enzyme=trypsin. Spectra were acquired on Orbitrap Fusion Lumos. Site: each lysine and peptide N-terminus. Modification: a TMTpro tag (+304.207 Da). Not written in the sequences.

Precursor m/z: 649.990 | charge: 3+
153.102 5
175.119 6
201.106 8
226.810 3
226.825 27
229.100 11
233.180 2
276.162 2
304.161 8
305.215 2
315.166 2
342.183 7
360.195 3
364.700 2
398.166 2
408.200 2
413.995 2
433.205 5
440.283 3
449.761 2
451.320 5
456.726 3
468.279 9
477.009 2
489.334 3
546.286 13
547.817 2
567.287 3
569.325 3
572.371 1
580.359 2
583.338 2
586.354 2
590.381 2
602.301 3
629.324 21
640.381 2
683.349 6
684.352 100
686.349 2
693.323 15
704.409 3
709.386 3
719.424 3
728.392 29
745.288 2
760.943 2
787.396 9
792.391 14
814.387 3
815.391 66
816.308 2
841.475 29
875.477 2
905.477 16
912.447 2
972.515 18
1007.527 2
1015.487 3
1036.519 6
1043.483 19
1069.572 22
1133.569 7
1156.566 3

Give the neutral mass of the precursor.
Neutral mass: 1946.948 Da; formula: (m/z − 1.00728) × 3.

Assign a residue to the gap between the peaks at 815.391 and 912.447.
The residue mass of proline (P) is 97.053, which matches the gap of 97.056.

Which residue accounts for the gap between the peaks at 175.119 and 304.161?
They sit 129.042 apart, and that matches glutamate (E) (residue mass 129.043).

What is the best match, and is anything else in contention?
YTDMPMLVM[Oxidation]LEER [0.99]

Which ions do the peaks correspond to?
175.119: y1; 201.106: internal-MP-CO; 229.100: internal-MP; 304.161: y2; 305.215: cleaved tag; 342.183: internal-PML; 360.195: internal-LVM[Oxidation]; 433.205: y3; 440.283: a1; 468.279: b1; 546.286: y4; 567.287: y9++; 569.325: b2; 629.324: y5-CH4SO; 684.352: b3; 693.323: y5; 728.392: y6-CH4SO; 787.396: a4; 792.391: y6; 815.391: b4; 841.475: y7-CH4SO; 905.477: y7; 912.447: b5; 972.515: y8-CH4SO; 1015.487: a6; 1036.519: y8; 1043.483: b6; 1069.572: y9-CH4SO; 1133.569: y9; 1156.566: b7

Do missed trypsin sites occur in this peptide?
Missed sites: 0.

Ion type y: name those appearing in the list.
y1, y2, y3, y4, y5, y6, y7, y8 and y9.

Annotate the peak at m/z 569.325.
The annotation at m/z 569.325 is b2, which stands for the first 2 residues (YT), charge 1+.

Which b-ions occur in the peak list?
b1, b2, b3, b4, b5, b6 and b7.